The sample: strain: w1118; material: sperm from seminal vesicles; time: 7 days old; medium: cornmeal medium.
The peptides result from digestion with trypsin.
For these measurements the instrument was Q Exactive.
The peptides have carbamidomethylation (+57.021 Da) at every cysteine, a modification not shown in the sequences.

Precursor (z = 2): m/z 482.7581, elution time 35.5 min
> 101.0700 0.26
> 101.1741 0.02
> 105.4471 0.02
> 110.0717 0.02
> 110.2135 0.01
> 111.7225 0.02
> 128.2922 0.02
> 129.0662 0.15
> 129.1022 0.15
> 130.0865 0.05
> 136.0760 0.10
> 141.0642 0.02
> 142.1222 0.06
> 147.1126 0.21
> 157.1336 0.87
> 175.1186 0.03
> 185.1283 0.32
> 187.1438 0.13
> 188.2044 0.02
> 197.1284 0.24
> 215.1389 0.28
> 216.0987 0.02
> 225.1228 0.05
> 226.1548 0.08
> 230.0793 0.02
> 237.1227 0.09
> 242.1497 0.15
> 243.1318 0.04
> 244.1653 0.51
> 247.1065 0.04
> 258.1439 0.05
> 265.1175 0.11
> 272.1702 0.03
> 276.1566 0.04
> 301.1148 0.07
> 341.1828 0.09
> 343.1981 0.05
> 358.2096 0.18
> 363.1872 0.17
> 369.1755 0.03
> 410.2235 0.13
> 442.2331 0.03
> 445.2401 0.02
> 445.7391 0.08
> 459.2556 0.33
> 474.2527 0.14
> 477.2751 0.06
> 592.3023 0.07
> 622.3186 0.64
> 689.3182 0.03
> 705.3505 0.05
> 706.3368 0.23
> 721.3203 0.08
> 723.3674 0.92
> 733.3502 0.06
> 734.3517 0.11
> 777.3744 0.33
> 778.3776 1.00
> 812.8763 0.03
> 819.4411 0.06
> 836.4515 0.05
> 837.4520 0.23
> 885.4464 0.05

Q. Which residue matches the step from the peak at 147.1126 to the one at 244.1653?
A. The spacing comes out at 97.0527. That corresponds to proline (P), residue mass 97.0528.

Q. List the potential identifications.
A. GALTYTNPK
ID confidence: 99%
Competing matches: none close

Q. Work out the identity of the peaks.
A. y1 at 147.1126 | y2 at 244.1653 | y3 at 358.2096 | y4 at 459.2556 | y5 at 622.3186 | y6 at 723.3674 | y7 at 836.4515 | b2 at 129.0662 | b3 at 242.1497 | b4 at 343.1981 | y1-H2O at 129.1022 | y1-NH3 at 130.0865 | y2-H2O at 226.1548 | y3-NH3 at 341.1828 | y4-NH3 at 442.2331 | y6-H2O at 705.3505 | y6-NH3 at 706.3368 | y8-H2O(2+) at 445.2401 | y8-NH3(2+) at 445.7391 | a2 at 101.0700 | internal-AL-CO at 157.1336 | internal-AL at 185.1283 | internal-LT-CO at 187.1438 | internal-LT-H2O at 197.1284 | internal-LT at 215.1389 | internal-TN at 216.0987 | internal-TY-CO at 237.1227 | internal-TY-H2O at 247.1065 | internal-TY at 265.1175 | immonium Y at 136.0760

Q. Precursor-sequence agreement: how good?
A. Expected m/z 482.7585; deviation -0.9 ppm.

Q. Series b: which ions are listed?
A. b2, b3 and b4.

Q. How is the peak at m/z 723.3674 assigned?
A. The peak at m/z 723.3674 belongs to y6, i.e. the last 6 residues (TYTNPK), charge 1+.